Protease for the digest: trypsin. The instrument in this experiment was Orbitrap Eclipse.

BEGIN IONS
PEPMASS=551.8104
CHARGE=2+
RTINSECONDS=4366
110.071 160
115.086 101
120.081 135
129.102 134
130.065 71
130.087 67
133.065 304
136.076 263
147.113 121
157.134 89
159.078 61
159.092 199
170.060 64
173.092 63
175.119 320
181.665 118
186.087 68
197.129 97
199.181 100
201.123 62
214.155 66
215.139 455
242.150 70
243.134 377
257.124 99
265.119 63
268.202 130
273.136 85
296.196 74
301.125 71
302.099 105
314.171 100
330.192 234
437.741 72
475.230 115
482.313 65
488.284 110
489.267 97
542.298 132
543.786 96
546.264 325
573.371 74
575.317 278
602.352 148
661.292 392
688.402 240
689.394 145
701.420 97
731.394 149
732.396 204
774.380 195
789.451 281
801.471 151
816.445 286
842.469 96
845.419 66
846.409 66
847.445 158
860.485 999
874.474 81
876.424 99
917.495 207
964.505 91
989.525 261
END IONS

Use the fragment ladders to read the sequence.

Precursor (2+) at m/z 551.8104: neutral mass 1101.606 Da.

y series, read from the C-terminus, beginning at water plus a proton (19.018):
y1 175.119: +156.101 = R
y ion 488.284: +313.165 = a gap, not read here
y ion 575.317: +87.033 = S
y ion 688.402: +113.085 = L/I
y ion 789.451: +101.049 = T
y ion 860.485: +71.034 = A
y ion 989.525: +129.040 = E
How far from the last y ion to MH+? 113.09 = L/I

Stepping through the b ions from the N-terminus, beginning from a proton (1.007):
b2 243.134: +242.127 = perhaps E + L/I, or K + N (order unknown)
b3 314.171: +71.037 = A

Reading, N- to C-terminus: LEATLS{313.165}R (unresolved stretches are given as masses). Read L as L or I.

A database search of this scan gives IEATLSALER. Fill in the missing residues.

313.165 Da is ALE, whose residues add up to 313.164.
Calculated mass 1101.603 Da; observed 1101.606 Da.

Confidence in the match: 99%
Fragment matches: 175.119 = y1 | 488.284 = y4 | 575.317 = y5 | 688.402 = y6 | 789.451 = y7 | 860.485 = y8 | 989.525 = y9 | 243.134 = b2 | 314.171 = b3 | 842.469 = y8-H2O | 215.139 = a2
Further peaks fit a co-eluting peptide: AADDAVYTALDANADR/3 at m/z 551.26, with 475.230 = y4 | 546.264 = y5 | 661.292 = y6 | 774.380 = y7